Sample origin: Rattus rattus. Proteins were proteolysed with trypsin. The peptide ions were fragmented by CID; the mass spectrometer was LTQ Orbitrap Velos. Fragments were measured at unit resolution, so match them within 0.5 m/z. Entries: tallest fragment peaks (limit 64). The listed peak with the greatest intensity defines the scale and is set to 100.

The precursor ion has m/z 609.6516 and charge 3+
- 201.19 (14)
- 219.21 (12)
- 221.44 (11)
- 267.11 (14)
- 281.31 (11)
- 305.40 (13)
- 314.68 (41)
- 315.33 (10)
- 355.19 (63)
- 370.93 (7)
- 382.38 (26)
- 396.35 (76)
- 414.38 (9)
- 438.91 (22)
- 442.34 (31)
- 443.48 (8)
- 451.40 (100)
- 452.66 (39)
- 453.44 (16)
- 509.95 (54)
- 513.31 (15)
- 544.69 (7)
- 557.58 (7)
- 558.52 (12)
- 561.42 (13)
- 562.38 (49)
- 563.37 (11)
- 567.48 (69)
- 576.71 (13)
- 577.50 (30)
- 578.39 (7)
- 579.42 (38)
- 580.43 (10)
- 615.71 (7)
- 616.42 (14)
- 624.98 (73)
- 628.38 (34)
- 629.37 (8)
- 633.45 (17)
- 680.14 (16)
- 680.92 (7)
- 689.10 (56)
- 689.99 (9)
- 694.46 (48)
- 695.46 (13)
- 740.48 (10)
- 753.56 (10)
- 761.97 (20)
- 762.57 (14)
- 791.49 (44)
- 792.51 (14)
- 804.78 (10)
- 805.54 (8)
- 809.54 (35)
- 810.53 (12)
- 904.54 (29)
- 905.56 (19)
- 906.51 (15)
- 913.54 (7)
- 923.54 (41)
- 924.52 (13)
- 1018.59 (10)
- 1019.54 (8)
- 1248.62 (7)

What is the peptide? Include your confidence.
[iTRAQ8plex]-HADYLNDDQK[iTRAQ8plex]
Estimated confidence: confident

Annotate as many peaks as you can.
314.68 (b3²⁺), 396.35 (b4²⁺), 414.38 (a1), 442.34 (b1), 443.48 (b1 iso1), 451.40 (y1), 452.66 (b5²⁺), 509.95 (b6²⁺), 513.31 (b2), 558.52 (b7-H2O²⁺), 561.42 (y2-H2O), 562.38 (y2-NH3), 563.37 (y2-NH3 iso1), 567.48 (b7²⁺), 579.42 (y2), 580.43 (y2 iso1), 615.71 (b8-H2O²⁺), 624.98 (b8²⁺), 628.38 (b3), 629.37 (b3 iso1), 689.10 (b9²⁺), 694.46 (y3), 695.46 (y3 iso1), 791.49 (b4), 792.51 (b4 iso1), 809.54 (y4), 810.53 (y4 iso1), 904.54 (b5), 905.56 (b5 iso1), 923.54 (y5), 924.52 (y5 iso1), 1018.59 (b6), 1019.54 (b6 iso1), 1248.62 (b8)

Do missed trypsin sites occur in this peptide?
No missed cleavages.

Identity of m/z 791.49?
m/z 791.49 is labelled b4, which refers to the first 4 residues (HADY), charge 1+.